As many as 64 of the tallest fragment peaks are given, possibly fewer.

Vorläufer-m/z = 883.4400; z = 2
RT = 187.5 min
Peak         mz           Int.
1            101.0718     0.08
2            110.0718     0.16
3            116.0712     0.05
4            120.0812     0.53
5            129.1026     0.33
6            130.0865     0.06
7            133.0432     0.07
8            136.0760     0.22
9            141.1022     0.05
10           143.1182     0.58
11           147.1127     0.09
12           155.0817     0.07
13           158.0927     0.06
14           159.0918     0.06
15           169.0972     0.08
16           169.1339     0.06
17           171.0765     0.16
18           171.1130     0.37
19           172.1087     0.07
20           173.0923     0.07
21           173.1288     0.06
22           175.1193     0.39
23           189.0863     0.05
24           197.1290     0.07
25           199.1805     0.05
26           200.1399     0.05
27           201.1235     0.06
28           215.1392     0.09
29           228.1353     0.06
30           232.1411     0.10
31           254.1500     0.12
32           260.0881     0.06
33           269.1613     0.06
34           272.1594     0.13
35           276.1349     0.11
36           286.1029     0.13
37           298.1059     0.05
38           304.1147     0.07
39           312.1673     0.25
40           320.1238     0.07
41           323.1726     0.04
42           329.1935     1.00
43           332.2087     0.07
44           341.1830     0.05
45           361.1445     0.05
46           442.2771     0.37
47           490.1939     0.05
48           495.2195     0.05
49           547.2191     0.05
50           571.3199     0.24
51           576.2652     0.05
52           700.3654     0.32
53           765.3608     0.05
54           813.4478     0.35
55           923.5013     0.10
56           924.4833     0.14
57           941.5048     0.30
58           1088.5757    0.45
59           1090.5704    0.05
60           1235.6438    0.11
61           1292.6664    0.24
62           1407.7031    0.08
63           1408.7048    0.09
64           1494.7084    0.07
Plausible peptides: {"GITSDGFFQLEELPGR": "99%"}
PTMs: none | Elemental formula: C79H120N20O26 | Protein's organism: Homo sapiens | Residues whose order the peaks leave open: G1-I2
Ion assignments: 101.0718 -> imm(Q), 120.0812 -> imm(F), 143.1182 -> a2+, 155.0817 -> int PG, 158.0927 -> y1-NH3+, 171.0765 -> int TS-H2O, 171.1130 -> b2+, 175.1193 -> y1+, 189.0863 -> int TS, 197.1290 -> int IT-H2O, 215.1392 -> int IT, 232.1411 -> y2+, 254.1500 -> b3-H2O+, 260.0881 -> int SDG, 272.1594 -> b3+, 276.1349 -> int FQ, 286.1029 -> int TSD-H2O, 304.1147 -> int TSD, 312.1673 -> y3-NH3+, 320.1238 -> int DGF, 329.1935 -> y3+, 341.1830 -> b4-H2O+, 442.2771 -> y4+, 571.3199 -> y5+, 700.3654 -> y6+, 813.4478 -> y7+, 923.5013 -> y8-H2O+, 924.4833 -> y8-NH3+, 941.5048 -> y8+, 1088.5757 -> y9+, 1235.6438 -> y10+, 1292.6664 -> y11+, 1407.7031 -> y12+, 1408.7048 -> y12+ M+1

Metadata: The biological material was derived from Homo sapiens. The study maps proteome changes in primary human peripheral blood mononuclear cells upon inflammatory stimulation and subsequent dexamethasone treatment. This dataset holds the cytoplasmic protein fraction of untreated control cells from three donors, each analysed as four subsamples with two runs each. Sample conditions: material: peripheral blood mononuclear cells; treatment: untreated control; extract: cytoplasmic proteins; method: LC-MS/MS, Q Exactive. Fragmentation by HCD.